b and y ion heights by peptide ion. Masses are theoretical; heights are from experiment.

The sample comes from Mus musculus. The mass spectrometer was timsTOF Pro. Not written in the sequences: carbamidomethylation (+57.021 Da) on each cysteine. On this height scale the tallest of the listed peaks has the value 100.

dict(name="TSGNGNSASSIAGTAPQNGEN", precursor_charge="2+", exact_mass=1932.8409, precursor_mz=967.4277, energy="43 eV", mass=np.array([1104.492, 1047.470, 976.433, 958.422, 887.385, 863.349, 830.364, 776.317, 729.316, 689.285, 658.279, 618.248, 561.226, 531.216, 433.168, 360.151, 319.125]), I=np.array([6, 28, 31, 63, 51, 32, 6, 34, 50, 24, 100, 25, 51, 36, 65, 44, 31]), ion=["b13+", "b12+", "b11+", "y10+", "y9+", "b10+", "y8+", "b9+", "y7+", "b8+", "y6+", "b7+", "y5+", "b6+", "y4+", "b4+", "y3+"])

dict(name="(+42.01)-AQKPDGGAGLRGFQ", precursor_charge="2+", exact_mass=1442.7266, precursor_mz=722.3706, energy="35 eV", mass=np.array([1074.533, 977.480, 937.474, 862.453, 805.432, 748.410, 696.331, 639.310, 582.288, 507.267, 467.261, 370.208]), I=np.array([100, 29, 78, 46, 52, 44, 79, 68, 59, 61, 44, 84]), ion=["y11+", "y10+", "b10+", "y9+", "y8+", "y7+", "b7+", "b6+", "b5+", "y4+", "b4+", "b3+"])

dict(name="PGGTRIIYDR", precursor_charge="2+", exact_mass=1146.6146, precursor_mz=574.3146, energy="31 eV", mass=np.array([1050.569, 973.510, 858.483, 695.420, 679.377, 566.293, 469.252, 453.209, 313.151]), I=np.array([73, 57, 30, 20, 100, 44, 43, 80, 60]), ion=["y9+", "b9+", "b8+", "b7+", "y5+", "y4+", "b5+", "y3+", "b4+"])

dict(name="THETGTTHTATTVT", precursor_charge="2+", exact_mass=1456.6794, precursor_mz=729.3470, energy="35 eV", mass=np.array([1090.537, 1037.465, 989.490, 966.428, 865.380, 831.421, 730.373, 728.321, 627.273, 492.266, 469.204, 421.229, 368.156]), I=np.array([68, 53, 20, 8, 39, 39, 60, 41, 38, 54, 100, 30, 33]), ion=["y11+", "b10+", "y10+", "b9+", "b8+", "y8+", "y7+", "b7+", "b6+", "y5+", "b4+", "y4+", "b3+"])

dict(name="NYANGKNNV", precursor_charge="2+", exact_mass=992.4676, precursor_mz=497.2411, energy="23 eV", mass=np.array([879.432, 876.396, 762.353, 716.369, 648.310, 645.331, 531.289, 474.267, 463.194, 349.151]), I=np.array([26, 40, 46, 100, 41, 44, 22, 72, 12, 36]), ion=["y8+", "b8+", "b7+", "y7+", "b6+", "y6+", "y5+", "y4+", "b4+", "b3+"])

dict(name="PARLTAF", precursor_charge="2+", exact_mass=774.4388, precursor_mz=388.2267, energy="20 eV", mass=np.array([678.393, 610.367, 607.356, 539.330, 438.282, 338.171, 325.198]), I=np.array([55, 100, 36, 68, 31, 4, 36]), ion=["y6+", "b6+", "y5+", "b5+", "b4+", "y3+", "b3+"])

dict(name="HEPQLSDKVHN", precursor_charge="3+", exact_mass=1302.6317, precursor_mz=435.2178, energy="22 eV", mass=np.array([1034.526, 940.485, 935.458, 812.426, 807.363, 699.342, 612.310, 605.304, 586.296, 583.794, 519.272, 497.283, 492.220, 406.717, 369.188, 350.175, 306.659]), I=np.array([28, 18, 34, 78, 44, 100, 34, 34, 67, 55, 75, 32, 89, 63, 25, 50, 78]), ion=["b9+", "y8+", "b8+", "y7+", "b7+", "y6+", "y5+", "b5+", "b10++", "y10++", "y9++", "y4+", "b4+", "y7++", "y3+", "y6++", "y5++"])

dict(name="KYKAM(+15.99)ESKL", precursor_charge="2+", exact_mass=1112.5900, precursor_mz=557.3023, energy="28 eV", mass=np.array([985.502, 982.503, 854.408, 822.439, 767.376, 694.344, 638.333, 623.307, 491.298, 476.271, 420.261, 347.229]), I=np.array([77, 44, 96, 91, 37, 100, 33, 76, 57, 86, 59, 54]), ion=["y8+", "b8+", "b7+", "y7+", "b6+", "y6+", "b5+", "y5+", "b4+", "y4+", "b3+", "y3+"])